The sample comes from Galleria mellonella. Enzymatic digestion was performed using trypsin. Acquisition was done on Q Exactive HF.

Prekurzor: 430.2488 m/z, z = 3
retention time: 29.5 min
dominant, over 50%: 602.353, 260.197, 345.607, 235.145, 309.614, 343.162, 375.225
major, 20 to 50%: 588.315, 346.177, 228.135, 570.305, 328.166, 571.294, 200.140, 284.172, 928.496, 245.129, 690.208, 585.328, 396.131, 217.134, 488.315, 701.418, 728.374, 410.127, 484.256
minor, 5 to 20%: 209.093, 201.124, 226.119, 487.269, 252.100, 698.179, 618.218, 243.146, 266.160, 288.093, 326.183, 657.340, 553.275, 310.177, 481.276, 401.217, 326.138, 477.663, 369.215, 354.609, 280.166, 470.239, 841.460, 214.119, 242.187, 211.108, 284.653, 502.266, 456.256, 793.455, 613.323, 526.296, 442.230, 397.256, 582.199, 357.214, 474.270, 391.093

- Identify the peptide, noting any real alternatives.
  {"NKPFTVNIDIK": "99%"}

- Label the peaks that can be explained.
  y2 (260.197) | y3 (375.225) | y4 (488.315) | y5 (602.353) | y6 (701.418) | b2 (243.146) | b4 (487.269) | b5 (588.315) | b7(2+) (401.217) | y2-H2O (242.187) | y3-H2O (357.214) | y5-NH3 (585.328) | b2-NH3 (226.119) | b4-NH3 (470.239) | b5-H2O (570.305) | b5-NH3 (571.294) | internal PFT-H2O (328.166) | internal NID (343.162) | internal PFT (346.177) | internal VNID (442.230) | internal KPFT (474.270)

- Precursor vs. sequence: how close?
  Calculation gives m/z 430.2468, hence an error of +4.6 ppm.